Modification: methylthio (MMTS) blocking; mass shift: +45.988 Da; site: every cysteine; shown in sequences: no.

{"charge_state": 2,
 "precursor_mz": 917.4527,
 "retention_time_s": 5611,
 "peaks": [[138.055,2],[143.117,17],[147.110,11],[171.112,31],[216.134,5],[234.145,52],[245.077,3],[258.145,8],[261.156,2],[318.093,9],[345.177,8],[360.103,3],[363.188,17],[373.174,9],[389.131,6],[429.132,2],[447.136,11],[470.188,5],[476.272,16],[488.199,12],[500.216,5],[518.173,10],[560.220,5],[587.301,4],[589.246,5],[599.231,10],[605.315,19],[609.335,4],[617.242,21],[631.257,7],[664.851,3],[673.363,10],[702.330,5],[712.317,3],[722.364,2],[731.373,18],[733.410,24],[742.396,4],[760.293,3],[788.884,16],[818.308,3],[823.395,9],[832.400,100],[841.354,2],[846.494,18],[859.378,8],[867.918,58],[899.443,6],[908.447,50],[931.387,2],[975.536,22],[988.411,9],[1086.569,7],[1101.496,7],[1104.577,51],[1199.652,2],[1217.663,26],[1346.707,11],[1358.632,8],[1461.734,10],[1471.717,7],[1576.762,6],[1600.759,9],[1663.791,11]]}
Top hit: VASDDEIEELKELESK, confident
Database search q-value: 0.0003 | Source protein: F-BAR domain-containing protein (HPBE_LOCUS9834, A0A3P7ZEG5) | Protein positions: 89-104 | Neutral mass: 1832.891 Da | Order taken from the database: S15-K16
Marked peaks:
832.40	y14 2+
867.92	y15 2+
234.15	y2
1104.58	y9
908.45	precursor-H2O 2+
171.11	b2
1217.66	y10
733.41	y6
975.54	y8
617.24	b6
605.32	y5
731.37	y12 2+
846.49	y7
363.19	y3
143.12	a2
788.88	y13 2+
476.27	y4
488.20	b5
1346.71	y11
1663.79	y14
447.14	int SDDE
1461.73	y12
599.23	b6-H2O
1600.76	b14
823.40	y14-H2O 2+
373.17	b4
318.09	int SDD
988.41	b9
345.18	y3-H2O
1358.63	b12
258.15	b3
1471.72	b13
1101.50	b10
1086.57	y9-H2O
1576.76	y13
389.13	int ASDD
589.25	a6
470.19	b5-H2O
216.13	y2-H2O
587.30	y5-H2O
609.34	y10 2+
664.85	y11-H2O 2+
245.08	int DE
360.10	int DDE
712.32	b7-H2O
722.36	y12-H2O 2+
1199.65	y10-H2O
841.35	b8-H2O

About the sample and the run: Species of origin: Heligmosomoides polygyrus bakeri. Experimental condition: material: excretory-secretory products; time: L4 stage (6 days post infection). Proteolysis was carried out with trypsin. The data come from LTQ Orbitrap Elite.